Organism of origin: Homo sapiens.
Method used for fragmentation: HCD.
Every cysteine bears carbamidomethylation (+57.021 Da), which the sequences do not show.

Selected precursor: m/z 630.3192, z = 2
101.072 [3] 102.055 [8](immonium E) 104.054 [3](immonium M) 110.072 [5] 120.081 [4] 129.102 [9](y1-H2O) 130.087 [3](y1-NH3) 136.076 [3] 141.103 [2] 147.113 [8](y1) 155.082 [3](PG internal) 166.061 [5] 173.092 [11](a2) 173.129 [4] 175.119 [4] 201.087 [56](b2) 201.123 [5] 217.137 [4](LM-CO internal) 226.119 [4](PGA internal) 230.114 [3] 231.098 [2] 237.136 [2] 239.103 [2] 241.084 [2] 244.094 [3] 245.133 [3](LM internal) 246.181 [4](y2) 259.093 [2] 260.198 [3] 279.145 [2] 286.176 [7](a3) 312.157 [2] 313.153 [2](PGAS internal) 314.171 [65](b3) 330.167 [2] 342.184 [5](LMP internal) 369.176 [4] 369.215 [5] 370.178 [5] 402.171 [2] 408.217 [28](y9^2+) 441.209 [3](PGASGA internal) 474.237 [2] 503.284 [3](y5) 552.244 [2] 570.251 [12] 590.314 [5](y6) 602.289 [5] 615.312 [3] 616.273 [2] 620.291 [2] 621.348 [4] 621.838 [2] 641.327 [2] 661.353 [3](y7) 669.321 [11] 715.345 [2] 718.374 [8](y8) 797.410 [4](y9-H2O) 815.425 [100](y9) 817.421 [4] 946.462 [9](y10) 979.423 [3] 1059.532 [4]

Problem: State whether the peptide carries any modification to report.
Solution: Negative.

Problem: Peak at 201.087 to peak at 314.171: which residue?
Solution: The two peaks differ by 113.084; this matches leucine or isoleucine (L/I), residue mass 113.084.

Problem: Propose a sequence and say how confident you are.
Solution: AELMPGASGAEVK
Probability: 0.99